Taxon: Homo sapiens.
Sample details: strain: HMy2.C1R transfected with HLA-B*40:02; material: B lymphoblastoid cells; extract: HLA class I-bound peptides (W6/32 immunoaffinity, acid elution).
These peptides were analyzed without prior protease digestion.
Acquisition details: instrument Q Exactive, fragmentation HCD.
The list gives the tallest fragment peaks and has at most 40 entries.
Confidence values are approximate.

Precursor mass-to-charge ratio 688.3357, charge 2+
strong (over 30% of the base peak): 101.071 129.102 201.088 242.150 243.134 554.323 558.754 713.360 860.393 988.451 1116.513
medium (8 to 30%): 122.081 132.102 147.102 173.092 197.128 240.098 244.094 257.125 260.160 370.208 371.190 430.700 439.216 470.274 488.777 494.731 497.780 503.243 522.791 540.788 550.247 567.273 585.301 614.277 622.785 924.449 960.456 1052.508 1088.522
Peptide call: AEIRDQM[Oxidation]QQQL [very high, 99%]
Modified residues: oxidation on M7 | Molecular formula: C55H94N18O21S | Share of listed intensity explained: 70% | Backbone bonds with an ion: 8 of 10 | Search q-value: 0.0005 | From protein: Lamin-B1 (LMNB1, P20700) | Location: 347-357 | Taxon: Homo sapiens | Observed mass: 1374.657 Da | Order not shown by the fragments: A1-E2, I3-R4
Interpreted peaks: 101.071 -> Q immonium | 132.102 -> y1 | 173.092 -> a2 | 201.088 -> b2 | 242.150 -> y2-H2O | 243.134 -> y2-NH3 | 244.094 -> internal DQ | 257.125 -> internal QQ | 260.160 -> y2 | 370.208 -> y3-H2O | 371.190 -> y3-NH3 | 430.700 -> b7++ | 470.274 -> b4 | 494.731 -> b8++ | 550.247 -> b9-NH3++ | 558.754 -> b9++ | 585.301 -> b5 | 614.277 -> b10-NH3++ | 622.785 -> b10++ | 713.360 -> b6 | 860.393 -> b7 | 924.449 -> b8-CH4SO | 960.456 -> a8 | 988.451 -> b8 | 1052.508 -> b9-CH4SO | 1088.522 -> a9 | 1116.513 -> b9